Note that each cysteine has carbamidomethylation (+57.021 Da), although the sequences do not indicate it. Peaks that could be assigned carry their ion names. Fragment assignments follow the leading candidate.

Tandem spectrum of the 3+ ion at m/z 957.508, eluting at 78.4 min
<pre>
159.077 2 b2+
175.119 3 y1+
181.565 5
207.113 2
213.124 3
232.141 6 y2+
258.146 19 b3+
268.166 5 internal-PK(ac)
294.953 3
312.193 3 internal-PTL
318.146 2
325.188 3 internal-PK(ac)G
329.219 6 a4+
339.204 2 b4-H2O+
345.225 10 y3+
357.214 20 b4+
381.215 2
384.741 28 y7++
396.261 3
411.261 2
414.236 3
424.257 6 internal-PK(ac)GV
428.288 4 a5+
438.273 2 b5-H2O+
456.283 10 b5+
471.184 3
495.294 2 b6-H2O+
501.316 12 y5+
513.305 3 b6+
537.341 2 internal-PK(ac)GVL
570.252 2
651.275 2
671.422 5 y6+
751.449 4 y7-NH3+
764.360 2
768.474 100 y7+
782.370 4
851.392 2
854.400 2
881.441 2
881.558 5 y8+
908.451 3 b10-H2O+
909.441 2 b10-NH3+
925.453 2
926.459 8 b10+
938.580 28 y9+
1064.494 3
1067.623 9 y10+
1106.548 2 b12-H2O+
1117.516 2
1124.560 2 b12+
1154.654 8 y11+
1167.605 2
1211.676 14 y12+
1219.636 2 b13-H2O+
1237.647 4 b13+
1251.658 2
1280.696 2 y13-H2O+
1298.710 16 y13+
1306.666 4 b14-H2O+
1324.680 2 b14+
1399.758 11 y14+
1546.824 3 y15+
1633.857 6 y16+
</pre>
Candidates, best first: {"TGVVVGPDSNPTLSFTSGSEGIPK(ac)GVLGR": "99%"}
Calculated monoisotopic mass: 2869.4822 Da; Matched intensity: 88%; Bond coverage: 22 of 28; Protein: L-2-aminoadipate reductase (LYS2, P07702); Residues: 406-434; Protein's organism: Saccharomyces cerevisiae; Precursor neutral mass: 2869.502 Da

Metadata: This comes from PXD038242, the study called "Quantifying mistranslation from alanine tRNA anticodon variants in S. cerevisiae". The sample derives from Saccharomyces cerevisiae. Sample details: material: cells; medium: medium lacking leucine and uracil. Digestion protease: trypsin. Instrument and fragmentation method: Orbitrap Eclipse, HCD.